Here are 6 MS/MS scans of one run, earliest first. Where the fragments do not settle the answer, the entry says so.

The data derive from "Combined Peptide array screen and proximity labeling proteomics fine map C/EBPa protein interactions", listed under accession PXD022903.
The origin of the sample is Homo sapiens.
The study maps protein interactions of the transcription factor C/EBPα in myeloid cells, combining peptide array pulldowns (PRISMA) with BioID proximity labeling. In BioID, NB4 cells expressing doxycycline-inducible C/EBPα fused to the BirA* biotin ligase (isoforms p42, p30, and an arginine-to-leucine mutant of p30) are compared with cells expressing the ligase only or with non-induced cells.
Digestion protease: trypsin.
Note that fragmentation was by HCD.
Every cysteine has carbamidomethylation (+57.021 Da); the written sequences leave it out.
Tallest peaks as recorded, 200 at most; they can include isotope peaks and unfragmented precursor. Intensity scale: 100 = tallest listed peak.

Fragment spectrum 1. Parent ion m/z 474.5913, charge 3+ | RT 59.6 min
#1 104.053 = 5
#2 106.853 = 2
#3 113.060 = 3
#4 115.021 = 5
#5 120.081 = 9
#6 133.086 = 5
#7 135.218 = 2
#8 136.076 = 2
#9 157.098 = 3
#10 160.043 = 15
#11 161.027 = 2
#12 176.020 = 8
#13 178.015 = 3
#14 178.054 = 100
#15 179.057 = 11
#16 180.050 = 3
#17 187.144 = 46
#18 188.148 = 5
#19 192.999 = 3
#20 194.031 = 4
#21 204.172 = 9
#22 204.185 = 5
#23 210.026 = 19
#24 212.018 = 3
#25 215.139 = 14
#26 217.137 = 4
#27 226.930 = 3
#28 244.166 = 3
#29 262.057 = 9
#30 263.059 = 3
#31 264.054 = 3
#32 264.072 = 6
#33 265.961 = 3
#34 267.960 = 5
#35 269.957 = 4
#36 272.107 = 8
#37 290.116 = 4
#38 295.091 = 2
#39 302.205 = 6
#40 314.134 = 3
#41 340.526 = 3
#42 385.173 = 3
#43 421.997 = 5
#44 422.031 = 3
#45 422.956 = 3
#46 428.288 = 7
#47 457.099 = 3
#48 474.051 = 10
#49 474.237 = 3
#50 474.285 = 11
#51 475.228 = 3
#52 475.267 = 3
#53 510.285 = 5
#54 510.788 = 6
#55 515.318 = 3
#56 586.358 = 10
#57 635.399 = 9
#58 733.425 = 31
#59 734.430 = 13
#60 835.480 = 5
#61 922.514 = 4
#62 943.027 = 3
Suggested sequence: GTMIPSEAPLLHR, 0.75 or anything else, 0.25
Ion assignments:
- 104.05: imm. M
- 272.11: b3-H2O+
- 290.12: b3+
- 510.29: y9++
- 510.79: y9++ isotope
- 635.40: y5+
- 835.48: y7+
- 922.51: y8+

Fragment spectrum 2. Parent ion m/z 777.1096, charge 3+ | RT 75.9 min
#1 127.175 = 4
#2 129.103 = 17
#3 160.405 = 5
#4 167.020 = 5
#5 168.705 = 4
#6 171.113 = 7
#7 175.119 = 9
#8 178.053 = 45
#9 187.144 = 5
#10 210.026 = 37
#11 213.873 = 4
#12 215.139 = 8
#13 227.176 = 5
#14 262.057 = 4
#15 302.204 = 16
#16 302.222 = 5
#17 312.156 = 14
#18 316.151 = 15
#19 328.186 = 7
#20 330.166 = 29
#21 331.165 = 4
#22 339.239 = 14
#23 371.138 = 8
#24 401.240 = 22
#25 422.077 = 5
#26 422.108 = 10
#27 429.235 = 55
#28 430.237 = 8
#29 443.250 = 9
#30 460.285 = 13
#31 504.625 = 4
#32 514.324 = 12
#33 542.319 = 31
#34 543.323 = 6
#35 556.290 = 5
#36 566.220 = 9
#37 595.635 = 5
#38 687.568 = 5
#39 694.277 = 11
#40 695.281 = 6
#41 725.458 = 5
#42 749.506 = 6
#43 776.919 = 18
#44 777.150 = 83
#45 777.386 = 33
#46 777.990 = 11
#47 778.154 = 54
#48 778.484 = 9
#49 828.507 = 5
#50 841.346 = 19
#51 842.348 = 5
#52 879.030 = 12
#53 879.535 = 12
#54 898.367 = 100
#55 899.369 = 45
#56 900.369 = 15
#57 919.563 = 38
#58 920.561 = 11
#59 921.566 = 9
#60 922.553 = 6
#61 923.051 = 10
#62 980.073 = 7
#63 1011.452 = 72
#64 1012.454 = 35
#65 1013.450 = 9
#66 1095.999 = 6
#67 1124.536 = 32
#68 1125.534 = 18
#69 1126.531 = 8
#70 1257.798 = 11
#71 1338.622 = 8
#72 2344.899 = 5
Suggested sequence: IGSNNSTTPTVPLKPPPPLTLGK, 0.90
Monoisotopic mass: 2328.3053 Da
Precursor mass error: +0.7 ppm
Ion assignments:
- 129.10: y1-H2O+
- 171.11: b2+
- 401.24: y4-NH3+
- 460.29: y9++
- 514.32: y5-NH3+
- 725.46: y7+
- 828.51: y16++
- 879.03: y17++
- 879.54: y17++ isotope
- 919.56: y9+
- 920.56: y9+ isotope
- 921.57: y9+ 2nd isotope
- 922.55: y18++
- 923.05: y18++ isotope
- 1257.80: y12+
Looks chimeric with: ITDVIIGFQACCR [z=2] - y1+ 175.12, b2+ 215.14, b3+ 330.17, b4+ 429.24, b5+ 542.32, y4+ 566.22, y5+ 694.28, y6+ 841.35, y7+ 898.37, y8+ 1011.45, y9+ 1124.54

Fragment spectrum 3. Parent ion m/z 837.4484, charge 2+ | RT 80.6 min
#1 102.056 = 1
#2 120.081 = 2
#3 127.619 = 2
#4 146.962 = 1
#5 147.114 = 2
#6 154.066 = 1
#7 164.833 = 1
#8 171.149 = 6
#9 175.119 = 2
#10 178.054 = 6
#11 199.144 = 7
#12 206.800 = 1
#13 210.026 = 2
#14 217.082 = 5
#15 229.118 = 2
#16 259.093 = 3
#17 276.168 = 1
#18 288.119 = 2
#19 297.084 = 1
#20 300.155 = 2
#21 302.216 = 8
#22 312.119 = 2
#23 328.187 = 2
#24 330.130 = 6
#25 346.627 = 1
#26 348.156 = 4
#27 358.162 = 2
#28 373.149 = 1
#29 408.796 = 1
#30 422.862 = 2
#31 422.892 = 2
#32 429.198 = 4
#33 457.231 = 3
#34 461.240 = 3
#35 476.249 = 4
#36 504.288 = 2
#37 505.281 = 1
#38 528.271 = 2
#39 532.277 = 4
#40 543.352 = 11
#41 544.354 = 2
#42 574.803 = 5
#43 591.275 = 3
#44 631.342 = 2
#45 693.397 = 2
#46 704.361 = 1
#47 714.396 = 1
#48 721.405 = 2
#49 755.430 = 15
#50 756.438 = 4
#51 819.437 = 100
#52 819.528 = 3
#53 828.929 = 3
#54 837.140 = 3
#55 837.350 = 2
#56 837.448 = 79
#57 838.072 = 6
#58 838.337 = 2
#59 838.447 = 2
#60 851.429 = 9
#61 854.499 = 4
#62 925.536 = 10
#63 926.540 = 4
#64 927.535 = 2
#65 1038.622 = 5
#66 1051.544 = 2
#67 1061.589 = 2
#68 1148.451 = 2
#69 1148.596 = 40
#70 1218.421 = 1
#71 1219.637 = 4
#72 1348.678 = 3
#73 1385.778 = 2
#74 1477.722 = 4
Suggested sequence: unknown
Some peaks fit a peptide that may have been co-isolated: VVEEAPSIFLDAETR [z=2] - y1+ 175.12, b2+ 199.14, y2+ 276.17, b3+ 328.19, b4+ 457.23, y4+ 476.25, y5+ 591.28, y6+ 704.36, y7+ 851.43, y9+ 1051.54, y10+ 1148.60, y11+ 1219.64, y12+ 1348.68, y13+ 1477.72

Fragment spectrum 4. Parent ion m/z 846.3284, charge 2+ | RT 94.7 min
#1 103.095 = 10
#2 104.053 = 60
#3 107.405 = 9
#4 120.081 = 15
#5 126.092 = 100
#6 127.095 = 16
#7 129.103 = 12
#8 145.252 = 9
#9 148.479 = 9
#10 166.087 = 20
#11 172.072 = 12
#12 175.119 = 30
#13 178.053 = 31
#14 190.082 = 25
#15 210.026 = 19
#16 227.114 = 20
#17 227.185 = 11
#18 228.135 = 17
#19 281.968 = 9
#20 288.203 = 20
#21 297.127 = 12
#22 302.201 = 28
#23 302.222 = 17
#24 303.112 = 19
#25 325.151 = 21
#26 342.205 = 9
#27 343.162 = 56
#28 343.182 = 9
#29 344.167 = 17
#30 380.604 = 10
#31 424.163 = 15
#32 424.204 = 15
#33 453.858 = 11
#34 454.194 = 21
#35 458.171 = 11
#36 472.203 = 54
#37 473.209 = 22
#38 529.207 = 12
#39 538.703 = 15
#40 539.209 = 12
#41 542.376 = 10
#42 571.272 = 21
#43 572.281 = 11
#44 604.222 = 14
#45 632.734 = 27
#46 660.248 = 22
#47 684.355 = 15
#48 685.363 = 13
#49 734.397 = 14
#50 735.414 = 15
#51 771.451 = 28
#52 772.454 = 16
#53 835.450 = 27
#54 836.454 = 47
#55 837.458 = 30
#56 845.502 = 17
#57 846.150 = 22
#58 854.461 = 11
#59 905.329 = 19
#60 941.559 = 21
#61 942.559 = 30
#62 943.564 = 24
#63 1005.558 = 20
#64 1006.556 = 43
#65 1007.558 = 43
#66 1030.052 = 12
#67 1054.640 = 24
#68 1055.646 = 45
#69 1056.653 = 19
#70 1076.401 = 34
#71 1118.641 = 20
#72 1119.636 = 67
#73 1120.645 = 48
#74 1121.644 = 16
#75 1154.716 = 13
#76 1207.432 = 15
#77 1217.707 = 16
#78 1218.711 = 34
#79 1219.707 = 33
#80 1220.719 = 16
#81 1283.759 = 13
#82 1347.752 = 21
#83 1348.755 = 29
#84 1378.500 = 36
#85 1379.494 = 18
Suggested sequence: unassigned

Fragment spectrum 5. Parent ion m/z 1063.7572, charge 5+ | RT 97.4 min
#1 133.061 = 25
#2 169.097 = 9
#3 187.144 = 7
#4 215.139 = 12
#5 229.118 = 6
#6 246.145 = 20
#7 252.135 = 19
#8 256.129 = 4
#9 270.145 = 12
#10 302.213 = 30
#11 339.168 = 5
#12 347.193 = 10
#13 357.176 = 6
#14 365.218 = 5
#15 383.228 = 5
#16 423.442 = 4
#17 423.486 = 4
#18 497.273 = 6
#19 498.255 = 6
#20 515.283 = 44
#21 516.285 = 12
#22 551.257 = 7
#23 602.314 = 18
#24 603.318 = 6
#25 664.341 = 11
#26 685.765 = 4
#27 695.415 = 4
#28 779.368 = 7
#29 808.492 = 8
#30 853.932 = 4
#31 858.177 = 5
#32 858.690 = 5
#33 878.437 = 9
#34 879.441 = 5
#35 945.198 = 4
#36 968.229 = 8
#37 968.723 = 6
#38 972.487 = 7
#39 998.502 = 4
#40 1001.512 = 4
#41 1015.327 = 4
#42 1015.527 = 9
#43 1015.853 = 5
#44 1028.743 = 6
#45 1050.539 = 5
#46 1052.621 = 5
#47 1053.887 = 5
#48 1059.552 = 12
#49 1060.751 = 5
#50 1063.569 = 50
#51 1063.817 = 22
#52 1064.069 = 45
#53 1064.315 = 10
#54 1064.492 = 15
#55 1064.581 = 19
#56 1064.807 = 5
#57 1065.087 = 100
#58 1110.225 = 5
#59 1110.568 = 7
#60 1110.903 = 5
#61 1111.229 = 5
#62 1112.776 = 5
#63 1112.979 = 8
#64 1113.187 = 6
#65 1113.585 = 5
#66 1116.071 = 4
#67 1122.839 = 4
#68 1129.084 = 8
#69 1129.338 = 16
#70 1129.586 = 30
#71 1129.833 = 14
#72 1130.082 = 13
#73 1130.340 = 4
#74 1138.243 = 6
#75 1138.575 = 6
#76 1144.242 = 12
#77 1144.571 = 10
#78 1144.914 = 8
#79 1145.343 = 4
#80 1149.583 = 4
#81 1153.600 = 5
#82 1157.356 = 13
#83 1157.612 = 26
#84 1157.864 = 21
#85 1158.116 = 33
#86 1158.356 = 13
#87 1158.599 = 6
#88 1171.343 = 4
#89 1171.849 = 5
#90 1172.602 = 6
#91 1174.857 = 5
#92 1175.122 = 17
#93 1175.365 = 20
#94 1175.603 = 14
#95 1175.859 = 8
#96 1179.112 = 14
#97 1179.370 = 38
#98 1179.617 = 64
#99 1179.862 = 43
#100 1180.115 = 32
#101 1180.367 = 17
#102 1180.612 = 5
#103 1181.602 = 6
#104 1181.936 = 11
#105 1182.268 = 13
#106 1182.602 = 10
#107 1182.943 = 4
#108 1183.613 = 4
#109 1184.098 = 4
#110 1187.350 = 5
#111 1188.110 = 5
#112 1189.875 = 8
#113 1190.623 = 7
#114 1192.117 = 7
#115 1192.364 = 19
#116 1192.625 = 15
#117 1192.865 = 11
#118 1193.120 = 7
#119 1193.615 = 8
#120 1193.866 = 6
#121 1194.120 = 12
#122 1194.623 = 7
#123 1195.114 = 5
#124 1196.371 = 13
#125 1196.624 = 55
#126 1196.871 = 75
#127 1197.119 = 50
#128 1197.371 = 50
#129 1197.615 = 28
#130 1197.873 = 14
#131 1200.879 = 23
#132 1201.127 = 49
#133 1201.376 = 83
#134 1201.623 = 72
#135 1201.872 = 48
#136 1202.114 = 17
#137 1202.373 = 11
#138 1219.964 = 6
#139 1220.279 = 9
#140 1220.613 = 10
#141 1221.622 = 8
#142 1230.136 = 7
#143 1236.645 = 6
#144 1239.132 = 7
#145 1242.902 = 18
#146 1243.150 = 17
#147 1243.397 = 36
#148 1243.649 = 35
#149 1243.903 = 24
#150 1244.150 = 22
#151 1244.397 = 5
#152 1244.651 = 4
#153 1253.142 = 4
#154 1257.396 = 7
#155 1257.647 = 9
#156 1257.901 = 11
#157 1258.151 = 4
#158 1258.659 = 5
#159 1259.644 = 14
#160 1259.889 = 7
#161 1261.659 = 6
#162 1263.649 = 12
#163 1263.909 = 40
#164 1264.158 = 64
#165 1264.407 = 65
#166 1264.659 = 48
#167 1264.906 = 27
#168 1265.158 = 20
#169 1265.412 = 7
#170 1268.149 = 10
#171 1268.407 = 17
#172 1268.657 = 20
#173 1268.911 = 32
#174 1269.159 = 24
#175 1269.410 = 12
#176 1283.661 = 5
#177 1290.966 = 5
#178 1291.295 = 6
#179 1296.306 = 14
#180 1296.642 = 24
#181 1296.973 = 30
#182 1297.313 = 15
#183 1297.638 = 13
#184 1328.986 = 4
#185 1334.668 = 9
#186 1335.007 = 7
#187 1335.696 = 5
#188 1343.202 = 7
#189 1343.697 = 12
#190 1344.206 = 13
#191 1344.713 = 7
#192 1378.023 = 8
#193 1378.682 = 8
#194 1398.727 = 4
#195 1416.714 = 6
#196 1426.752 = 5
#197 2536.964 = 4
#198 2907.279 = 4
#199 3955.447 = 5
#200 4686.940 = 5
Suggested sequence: unknown

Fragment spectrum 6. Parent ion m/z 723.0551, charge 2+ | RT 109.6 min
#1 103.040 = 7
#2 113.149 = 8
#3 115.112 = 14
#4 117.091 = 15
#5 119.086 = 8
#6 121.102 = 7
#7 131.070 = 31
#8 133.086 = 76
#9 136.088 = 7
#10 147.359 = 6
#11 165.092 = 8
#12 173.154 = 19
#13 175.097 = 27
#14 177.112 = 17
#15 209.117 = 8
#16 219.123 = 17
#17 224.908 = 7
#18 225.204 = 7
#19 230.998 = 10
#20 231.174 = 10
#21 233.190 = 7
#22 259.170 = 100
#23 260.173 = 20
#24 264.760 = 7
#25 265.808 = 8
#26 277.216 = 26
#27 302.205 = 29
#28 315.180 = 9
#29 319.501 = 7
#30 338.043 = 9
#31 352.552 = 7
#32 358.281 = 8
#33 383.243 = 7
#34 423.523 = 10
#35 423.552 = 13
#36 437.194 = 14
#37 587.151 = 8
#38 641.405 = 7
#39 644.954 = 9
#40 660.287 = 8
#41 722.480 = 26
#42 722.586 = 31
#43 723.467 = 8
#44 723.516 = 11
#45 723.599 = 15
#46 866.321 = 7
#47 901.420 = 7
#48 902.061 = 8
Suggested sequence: none found